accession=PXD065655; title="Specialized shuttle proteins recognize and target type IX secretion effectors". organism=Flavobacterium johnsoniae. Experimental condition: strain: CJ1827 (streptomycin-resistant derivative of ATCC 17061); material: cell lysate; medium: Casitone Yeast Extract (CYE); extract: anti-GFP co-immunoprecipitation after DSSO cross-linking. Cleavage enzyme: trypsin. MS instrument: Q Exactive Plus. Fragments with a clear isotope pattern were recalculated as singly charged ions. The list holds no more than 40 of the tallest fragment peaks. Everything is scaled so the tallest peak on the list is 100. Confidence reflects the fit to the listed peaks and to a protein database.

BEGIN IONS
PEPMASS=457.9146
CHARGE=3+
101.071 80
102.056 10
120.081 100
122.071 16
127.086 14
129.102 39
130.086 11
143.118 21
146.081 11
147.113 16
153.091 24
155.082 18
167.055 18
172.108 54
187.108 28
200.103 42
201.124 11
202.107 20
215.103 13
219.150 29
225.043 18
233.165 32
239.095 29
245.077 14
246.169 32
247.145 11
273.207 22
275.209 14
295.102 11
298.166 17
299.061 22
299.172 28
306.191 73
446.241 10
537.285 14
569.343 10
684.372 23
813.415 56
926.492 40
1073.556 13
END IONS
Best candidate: [Carbamidomethyl]-AAVFLEDFFKK
Certainty: 65%
Alternative assignments: none close
Annotation: a1+ (101.071) | immonium E (102.056) | immonium F (120.081) | y1-H2O+ (129.102) | y1-NH3+ (130.086) | y1+ (147.113) | a2+ (172.108) | b2+ (200.103) | internal-VF-CO (219.150) | internal-ED (245.077) | internal-VF (247.145) | y2+ (275.209) | b3+ (299.172) | b4+ (446.241) | y8++ (537.285) | y4+ (569.343) | y5+ (684.372) | y6+ (813.415) | y7+ (926.492) | y8+ (1073.556)